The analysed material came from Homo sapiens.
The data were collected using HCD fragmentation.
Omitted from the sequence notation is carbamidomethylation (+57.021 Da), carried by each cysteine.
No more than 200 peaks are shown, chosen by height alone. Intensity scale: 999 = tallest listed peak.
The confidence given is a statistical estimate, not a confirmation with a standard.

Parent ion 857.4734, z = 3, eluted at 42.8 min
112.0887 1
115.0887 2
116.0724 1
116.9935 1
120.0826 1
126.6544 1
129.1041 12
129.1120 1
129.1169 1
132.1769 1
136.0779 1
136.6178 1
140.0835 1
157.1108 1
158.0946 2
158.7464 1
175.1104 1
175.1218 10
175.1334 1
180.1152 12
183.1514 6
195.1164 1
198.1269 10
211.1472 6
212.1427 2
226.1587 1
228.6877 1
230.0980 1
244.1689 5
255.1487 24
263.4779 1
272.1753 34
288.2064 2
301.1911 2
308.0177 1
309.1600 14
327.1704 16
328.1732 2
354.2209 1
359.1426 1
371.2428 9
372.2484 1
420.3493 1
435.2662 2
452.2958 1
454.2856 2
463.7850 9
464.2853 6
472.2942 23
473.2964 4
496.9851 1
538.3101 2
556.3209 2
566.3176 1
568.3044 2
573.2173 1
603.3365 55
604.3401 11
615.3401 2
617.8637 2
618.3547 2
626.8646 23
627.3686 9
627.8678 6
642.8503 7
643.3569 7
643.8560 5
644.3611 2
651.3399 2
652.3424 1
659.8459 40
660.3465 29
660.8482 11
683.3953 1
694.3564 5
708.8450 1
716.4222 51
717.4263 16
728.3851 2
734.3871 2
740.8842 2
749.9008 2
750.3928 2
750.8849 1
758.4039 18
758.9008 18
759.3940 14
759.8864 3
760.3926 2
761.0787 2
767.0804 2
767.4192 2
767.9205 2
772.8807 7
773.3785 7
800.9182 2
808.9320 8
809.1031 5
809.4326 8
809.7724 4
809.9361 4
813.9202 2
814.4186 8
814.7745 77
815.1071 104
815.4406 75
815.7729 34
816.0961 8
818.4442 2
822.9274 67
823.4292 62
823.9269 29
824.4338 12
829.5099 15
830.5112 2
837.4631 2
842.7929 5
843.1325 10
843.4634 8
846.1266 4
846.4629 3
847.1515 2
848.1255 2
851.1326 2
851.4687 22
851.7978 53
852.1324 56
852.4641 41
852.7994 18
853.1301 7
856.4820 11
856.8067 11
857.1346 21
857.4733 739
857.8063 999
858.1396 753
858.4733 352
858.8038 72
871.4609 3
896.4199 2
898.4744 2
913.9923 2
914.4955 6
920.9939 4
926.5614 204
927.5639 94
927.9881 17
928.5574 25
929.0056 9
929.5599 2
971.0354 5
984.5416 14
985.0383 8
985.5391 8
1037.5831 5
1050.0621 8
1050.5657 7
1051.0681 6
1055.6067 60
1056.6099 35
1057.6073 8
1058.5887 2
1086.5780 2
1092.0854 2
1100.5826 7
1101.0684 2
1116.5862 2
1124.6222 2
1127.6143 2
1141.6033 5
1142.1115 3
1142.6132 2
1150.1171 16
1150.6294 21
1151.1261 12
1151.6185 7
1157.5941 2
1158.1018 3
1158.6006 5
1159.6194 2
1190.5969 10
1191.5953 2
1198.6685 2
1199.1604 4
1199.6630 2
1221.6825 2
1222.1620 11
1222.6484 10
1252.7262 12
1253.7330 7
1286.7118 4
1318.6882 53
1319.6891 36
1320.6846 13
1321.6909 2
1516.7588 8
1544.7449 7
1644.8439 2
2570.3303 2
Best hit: [+42.0106]-ARFFKLHERKCEPIIMTVPR [0.90]
Precursor error: +8.2 ppm
Organism: Homo sapiens
Neutral mass: 2569.398 Da
Residues the ladder does not order: A1-C11
Peak annotations: {"175.1218": "y1+", "272.1753": "y2+", "371.2428": "y3+", "472.2942": "y4+", "603.3365": "y5+", "716.4222": "y6+", "829.5099": "y7+", "926.5614": "y8+", "463.7850": "y8++", "1055.6067": "y9+", "758.4039": "b11++", "1644.8439": "b12+", "822.9274": "b12++", "871.4609": "b13++", "927.9881": "b14++", "984.5416": "b15++", "1050.0621": "b16++", "1100.5826": "b17++", "1150.1171": "b18++", "1198.6685": "b19++", "157.1108": "y1-H2O+", "158.0946": "y1-NH3+", "255.1487": "y2-NH3+", "354.2209": "y3-NH3+", "454.2856": "y4-H2O+", "1037.5831": "y9-H2O+", "749.9008": "b11-NH3++", "813.9202": "b12-H2O++", "814.4186": "b12-NH3++", "1092.0854": "b17-NH3++", "1141.6033": "b18-NH3++", "851.4687": "prec-H2O+++", "851.7978": "prec-NH3+++", "857.4733": "prec+++", "183.1514": "internal-PI-CO", "211.1472": "internal-PI", "556.3209": "internal-PIIMT", "112.0887": "R-NH3 immonium", "120.0826": "F immonium", "372.2484": "y3+ isotope", "464.2853": "y8++ isotope", "473.2964": "y4+ isotope", "604.3401": "y5+ isotope", "717.4263": "y6+ isotope", "758.9008": "b11++ isotope", "823.4292": "b12++ isotope", "823.9269": "b12++ 2nd isotope", "824.4338": "b12++ 3rd isotope", "830.5112": "y7+ isotope", "852.1324": "prec-NH3+++ isotope", "852.4641": "prec-NH3+++ 2nd isotope", "852.7994": "prec-NH3+++ 3rd isotope", "857.8063": "prec+++ isotope", "858.1396": "prec+++ 2nd isotope", "858.4733": "prec+++ 3rd isotope", "927.5639": "y8+ isotope", "985.0383": "b15++ isotope", "985.5391": "b15++ 2nd isotope", "1050.5657": "b16++ isotope", "1051.0681": "b16++ 2nd isotope", "1056.6099": "y9+ isotope", "1057.6073": "y9+ 2nd isotope", "1142.1115": "b18-NH3++ isotope", "1142.6132": "b18-NH3++ 2nd isotope", "1199.1604": "b19++ isotope", "1199.6630": "b19++ 2nd isotope"}